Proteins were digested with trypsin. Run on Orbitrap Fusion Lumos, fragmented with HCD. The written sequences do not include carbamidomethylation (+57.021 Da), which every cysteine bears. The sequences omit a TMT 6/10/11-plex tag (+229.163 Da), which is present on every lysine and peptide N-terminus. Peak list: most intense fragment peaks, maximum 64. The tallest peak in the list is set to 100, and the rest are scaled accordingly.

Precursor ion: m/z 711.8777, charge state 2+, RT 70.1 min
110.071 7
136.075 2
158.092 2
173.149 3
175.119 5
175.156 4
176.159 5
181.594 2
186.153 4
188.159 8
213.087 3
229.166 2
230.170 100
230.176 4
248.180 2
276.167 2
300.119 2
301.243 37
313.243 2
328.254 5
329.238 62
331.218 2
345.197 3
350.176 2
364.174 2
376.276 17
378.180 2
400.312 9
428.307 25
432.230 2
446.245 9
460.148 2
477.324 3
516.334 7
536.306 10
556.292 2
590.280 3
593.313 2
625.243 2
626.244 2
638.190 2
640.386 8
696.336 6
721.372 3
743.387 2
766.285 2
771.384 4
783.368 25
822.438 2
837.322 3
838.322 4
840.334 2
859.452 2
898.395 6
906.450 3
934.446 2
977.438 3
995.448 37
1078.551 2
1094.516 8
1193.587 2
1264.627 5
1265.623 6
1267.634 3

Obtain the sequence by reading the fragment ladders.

The precursor is at m/z 711.8777, its charge is 2+, and its neutral mass is 1421.741 Da.

y ladder as read from the C-terminus, with water plus a proton (19.018) as the base:
y1 376.276: +357.258 = K(+229.16)
y2 536.306: +160.030 = C(+57.02)
y3 696.336: +160.030 = C(+57.02)
y4 783.368: +87.032 = S
y5 898.395: +115.027 = D
y6 995.448: +97.053 = P
y7 1094.516: +99.068 = V
Gap from the last y ion to MH+: 328.23 = V with the terminal +229.16

b series, read from the N-terminus, beginning at a proton (1.007):
b1 329.238: +328.231 = V with the terminal +229.16
b2 428.307: +99.069 = V
b4 640.386: +212.079 = a gap (could be D + P, in either order)

With a calculated mass of 1421.741 Da, VVPDSCCK is the matched peptide.

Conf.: near certain
Fragment annotation:
* 213.087 = internal-PD
* 230.170 = cleaved tag
* 300.119 = internal-PDS
* 301.243 = a1
* 329.238 = b1
* 376.276 = y1
* 400.312 = a2
* 428.307 = b2
* 460.148 = internal-PDSC
* 536.306 = y2
* 640.386 = b4
* 696.336 = y3
* 783.368 = y4
* 898.395 = y5
* 977.438 = y6-H2O
* 995.448 = y6
* 1094.516 = y7